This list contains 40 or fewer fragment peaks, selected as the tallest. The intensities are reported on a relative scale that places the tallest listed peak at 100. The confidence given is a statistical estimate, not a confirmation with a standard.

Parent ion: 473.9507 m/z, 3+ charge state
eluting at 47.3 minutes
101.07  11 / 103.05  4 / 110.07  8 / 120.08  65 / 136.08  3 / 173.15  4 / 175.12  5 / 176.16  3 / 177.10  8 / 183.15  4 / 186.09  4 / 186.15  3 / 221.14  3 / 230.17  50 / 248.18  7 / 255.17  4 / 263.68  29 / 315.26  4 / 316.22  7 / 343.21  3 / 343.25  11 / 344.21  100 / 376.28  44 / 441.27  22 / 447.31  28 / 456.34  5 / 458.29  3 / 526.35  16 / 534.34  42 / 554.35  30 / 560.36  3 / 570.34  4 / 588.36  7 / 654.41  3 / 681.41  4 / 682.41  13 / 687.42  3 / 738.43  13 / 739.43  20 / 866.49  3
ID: [TMT6plex]-NPIQGFSAK[TMT6plex], probability 99%
Mods: a TMT 6/10/11-plex tag on the N-terminus and a TMT 6/10/11-plex tag on K9 | Molecular formula: C59[13C]8H108N14[15N]2O17 | Monoisotopic mass: 1418.8287 Da | Precursor error: +1.1 ppm | Bonds covered: 8 of 8 | Source protein: Cytochrome c oxidase subunit 4 isoform 1, mitochondrial (Cox4i1, P19783) | Observed mass: 1418.830 Da
Labelled peaks: 376.28: y1, 447.31: y2, 534.34: y3, 681.41: y4, 738.43: y5, 866.49: y6, 344.21: b1, 441.27: b2, 554.35: b3, 682.41: b4, 739.43: b5, 316.22: a1, 526.35: a3, 654.41: a4, 186.09: internal-QG, 101.07: immonium Q, 120.08: immonium F, 230.17: whole tag

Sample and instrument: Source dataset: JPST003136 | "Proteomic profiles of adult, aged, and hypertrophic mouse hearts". Sampled organism(s): Mus musculus. Protease for the digest: trypsin. Data were collected with HCD fragmentation on Q Exactive.